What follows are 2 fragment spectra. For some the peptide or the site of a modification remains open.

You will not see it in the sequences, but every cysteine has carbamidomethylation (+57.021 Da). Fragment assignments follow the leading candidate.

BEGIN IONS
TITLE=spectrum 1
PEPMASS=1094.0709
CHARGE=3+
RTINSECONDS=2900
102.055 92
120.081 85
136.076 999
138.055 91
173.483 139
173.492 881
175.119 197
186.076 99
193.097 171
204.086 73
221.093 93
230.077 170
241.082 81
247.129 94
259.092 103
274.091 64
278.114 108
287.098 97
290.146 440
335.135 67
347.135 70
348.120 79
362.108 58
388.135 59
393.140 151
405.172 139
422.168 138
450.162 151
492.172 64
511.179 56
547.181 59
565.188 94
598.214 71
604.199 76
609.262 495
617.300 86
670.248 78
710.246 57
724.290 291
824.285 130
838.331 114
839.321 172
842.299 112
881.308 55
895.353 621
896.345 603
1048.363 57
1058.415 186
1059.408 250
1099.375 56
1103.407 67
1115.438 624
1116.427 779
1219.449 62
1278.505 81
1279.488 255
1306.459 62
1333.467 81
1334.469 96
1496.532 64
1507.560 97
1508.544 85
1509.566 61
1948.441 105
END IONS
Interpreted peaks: 120.08 immonium F, 136.08 immonium Y, 175.12 y1, 193.10 int. GY-CO, 221.09 int. GY, 230.08 b3, 278.11 int. YN, 287.10 b4, 290.15 y2, 335.14 int. GYN, 393.14 int. GDGY, 405.17 y3, 422.17 a5, 450.16 b5, 547.18 b6-H2O, 565.19 b6, 604.20 b7-H2O, 609.26 y5, 724.29 y6, 824.29 b9-H2O, 839.32 y7, 842.30 b9, 881.31 b10-H2O, 896.35 y8, 1059.41 y9, 1103.41 b12, 1116.43 y10, 1279.49 y11, 1333.47 b14, 1334.47 b14 iso1, 1496.53 b15, 1507.56 y13
Match: GGDGYDGGYGGFDDYGGYNNYGYGN(+0.98)DGFDDR
Assignment confidence: 0.60
Other contenders: GGDGYDGGYGGFDDYGGYN(+0.98)NYGYGNDGFDDR [0.20]; GGDGYDGGYGGFDDYGGYNN(+0.98)YGYGNDGFDDR [0.15]

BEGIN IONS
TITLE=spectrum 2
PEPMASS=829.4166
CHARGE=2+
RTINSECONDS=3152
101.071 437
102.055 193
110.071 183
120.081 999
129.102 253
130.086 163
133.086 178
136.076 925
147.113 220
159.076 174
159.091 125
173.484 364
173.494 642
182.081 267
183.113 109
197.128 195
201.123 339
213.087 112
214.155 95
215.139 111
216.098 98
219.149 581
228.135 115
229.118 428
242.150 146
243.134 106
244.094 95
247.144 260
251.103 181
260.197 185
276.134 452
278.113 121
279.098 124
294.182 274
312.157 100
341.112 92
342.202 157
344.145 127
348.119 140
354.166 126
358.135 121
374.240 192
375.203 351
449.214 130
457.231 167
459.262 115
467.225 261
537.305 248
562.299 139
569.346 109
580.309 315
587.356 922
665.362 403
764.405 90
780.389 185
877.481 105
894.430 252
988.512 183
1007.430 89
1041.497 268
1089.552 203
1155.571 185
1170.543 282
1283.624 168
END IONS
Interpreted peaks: 101.07 immonium Q, 102.06 immonium E, 120.08 immonium F, 129.10 y1-H2O, 130.09 y1-NH3, 136.08 immonium Y, 147.11 y1, 219.15 a2, 244.09 int. DGA, 247.14 b2, 260.20 y2, 358.14 int. NDGA, 374.24 y3, 375.20 b3, 537.31 y4, 665.36 y6, 764.41 b6, 780.39 y7, 894.43 y8, 1041.50 y9, 1170.54 y10, 1283.62 y11
Match: VFQLEFNDGAYNIK
Assignment confidence: 0.99

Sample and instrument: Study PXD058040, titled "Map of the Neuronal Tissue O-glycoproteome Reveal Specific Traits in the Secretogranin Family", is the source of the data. Species: Homo sapiens. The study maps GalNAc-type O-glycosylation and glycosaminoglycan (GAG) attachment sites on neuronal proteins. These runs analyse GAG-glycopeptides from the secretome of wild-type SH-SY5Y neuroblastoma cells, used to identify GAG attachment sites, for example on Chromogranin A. The sample: strain: SH-SY5Y; material: conditioned culture medium (secretome); genotype: wild type; medium: serum-free RPMI. The enzyme used for digestion was trypsin. Tandem mass spectra were obtained on Orbitrap Fusion by means of HCD fragmentation.